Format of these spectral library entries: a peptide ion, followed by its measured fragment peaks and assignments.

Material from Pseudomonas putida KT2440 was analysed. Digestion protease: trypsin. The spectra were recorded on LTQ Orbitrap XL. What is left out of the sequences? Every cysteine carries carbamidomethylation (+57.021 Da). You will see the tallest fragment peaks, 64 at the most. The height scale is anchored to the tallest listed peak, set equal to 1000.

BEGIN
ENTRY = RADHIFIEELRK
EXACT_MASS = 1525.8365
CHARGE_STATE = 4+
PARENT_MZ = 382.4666
110.072 <495> <imm(H)>
120.081 <799> <imm(F)>
130.086 <34> <y1-17>
208.653 <133> <y3^2>
226.622 <410>
233.165 <512> <internal IF-28>
240.620 <331> <b4^2>
261.161 <82> <internal IF>
264.169 <66> <y4-18^2>
288.205 <77>
297.161 <349> <b5^2>
303.211 <34> <y2>
343.173 <720> <b3>
356.697 <33>
370.696 <409> <b6^2>
416.296 <230> <y3>
462.221 <39> <b4-18>
467.775 <138> <y7^2>
480.231 <1000> <b4>
545.341 <260> <y4>
593.315 <97> <b5>
656.368 <37> <y5-18>
674.382 <586> <y5>
787.470 <123> <y6>
END
Reliability: 99%

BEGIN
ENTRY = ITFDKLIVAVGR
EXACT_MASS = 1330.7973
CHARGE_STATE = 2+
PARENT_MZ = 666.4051
120.080 <374> <imm(F)>
129.102 <538>
187.144 <323> <a2>
197.127 <52> <b2-18>
215.138 <488> <b2>
232.139 <113> <y2>
244.128 <101> <internal DK>
402.245 <253> <y4>
477.233 <51> <b4>
501.312 <661> <y5>
559.341 <342> <y10^2>
609.863 <561> <y11^2>
614.397 <932> <y6>
657.401 <105> <prec-18^2>
718.410 <276> <b6>
727.480 <1000> <y7>
855.580 <323> <y8>
970.603 <252> <y9>
1117.665 <221> <y10>
END
Reliability: 99%

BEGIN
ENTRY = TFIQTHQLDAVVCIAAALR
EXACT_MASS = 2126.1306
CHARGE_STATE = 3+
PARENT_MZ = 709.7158
159.091 <209>
175.119 <401> <y1>
221.127 <516> <a2>
237.123 <287>
249.122 <314> <b2>
430.273 <268> <y4>
488.280 <151>
501.317 <765> <y5>
529.268 <38>
542.771 <186> <b9^2>
569.289 <38> <b10-18^2>
578.291 <246> <b10^2>
614.396 <364> <y6>
774.431 <1000> <y7>
775.422 <280>
779.872 <38>
855.492 <409>
873.492 <603> <y8>
1130.622 <200>
1155.582 <514> <b10>
1254.642 <319> <b11>
END
Reliability: 99%